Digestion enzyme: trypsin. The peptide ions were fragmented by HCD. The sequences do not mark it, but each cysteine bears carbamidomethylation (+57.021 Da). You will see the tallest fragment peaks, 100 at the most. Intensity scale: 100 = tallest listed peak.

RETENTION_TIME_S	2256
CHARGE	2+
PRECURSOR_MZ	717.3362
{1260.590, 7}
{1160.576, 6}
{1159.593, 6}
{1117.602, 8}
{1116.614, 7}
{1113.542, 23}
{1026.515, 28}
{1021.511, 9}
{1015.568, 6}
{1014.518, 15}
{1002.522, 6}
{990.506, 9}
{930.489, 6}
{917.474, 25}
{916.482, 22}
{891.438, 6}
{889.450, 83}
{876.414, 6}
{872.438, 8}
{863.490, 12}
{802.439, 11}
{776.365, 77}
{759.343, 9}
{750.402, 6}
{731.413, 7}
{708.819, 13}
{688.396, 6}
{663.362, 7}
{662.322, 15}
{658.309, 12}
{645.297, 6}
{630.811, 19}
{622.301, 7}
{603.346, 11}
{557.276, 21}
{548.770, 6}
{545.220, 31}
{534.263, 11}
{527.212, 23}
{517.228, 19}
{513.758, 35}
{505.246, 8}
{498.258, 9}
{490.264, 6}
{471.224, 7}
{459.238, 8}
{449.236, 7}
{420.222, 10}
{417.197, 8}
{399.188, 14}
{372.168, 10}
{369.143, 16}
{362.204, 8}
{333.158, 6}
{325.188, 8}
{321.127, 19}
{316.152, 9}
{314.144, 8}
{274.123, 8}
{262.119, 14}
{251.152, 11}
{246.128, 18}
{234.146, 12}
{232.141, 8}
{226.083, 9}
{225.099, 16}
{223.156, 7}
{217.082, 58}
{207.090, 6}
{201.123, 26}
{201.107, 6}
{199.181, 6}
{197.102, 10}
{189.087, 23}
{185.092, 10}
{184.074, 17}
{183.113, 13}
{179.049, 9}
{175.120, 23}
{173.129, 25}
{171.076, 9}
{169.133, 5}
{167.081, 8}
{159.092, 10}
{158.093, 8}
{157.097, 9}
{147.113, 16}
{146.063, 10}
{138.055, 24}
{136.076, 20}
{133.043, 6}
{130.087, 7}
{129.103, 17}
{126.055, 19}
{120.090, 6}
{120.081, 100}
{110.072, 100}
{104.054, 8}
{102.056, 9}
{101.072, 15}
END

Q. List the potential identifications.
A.
1) [Acetyl]-MFSHLNQNTSGR | 99%

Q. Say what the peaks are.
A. 175.120 (y1), 232.141 (y2), 420.222 (y4), 534.263 (y5), 662.322 (y6), 776.365 (y7), 889.450 (y8), 1026.515 (y9), 513.758 (y9^2), 1113.542 (y10), 557.276 (y10^2), 630.811 (y11^2), 321.127 (b2), 545.220 (b4), 658.309 (b5), 158.093 (y1-NH3), 645.297 (y6-NH3), 759.343 (y7-NH3), 505.246 (y9-NH3^2), 622.301 (y11-NH3^2), 527.212 (b4-H2O), 146.063 (a1), 708.819 (precursor-NH3^2), 171.076 (internal TS-H2O), 189.087 (internal TS), 197.102 (internal SH-CO), 207.090 (internal SH-H2O), 223.156 (internal HL-CO), 225.099 (internal SH), 251.152 (internal HL), 372.168 (internal FSH), 101.072 (immonium Q), 104.054 (immonium M), 110.072 (immonium H), 120.081 (immonium F)
Likely co-fragmented peptide: SEVTVNAQLQQSK (2+), giving 147.113 (y1), 217.082 (b2), 234.146 (y2), 316.152 (b3), 362.204 (y3), 417.197 (b4), 490.264 (y4), 603.346 (y5), 802.439 (y7), 916.482 (y8)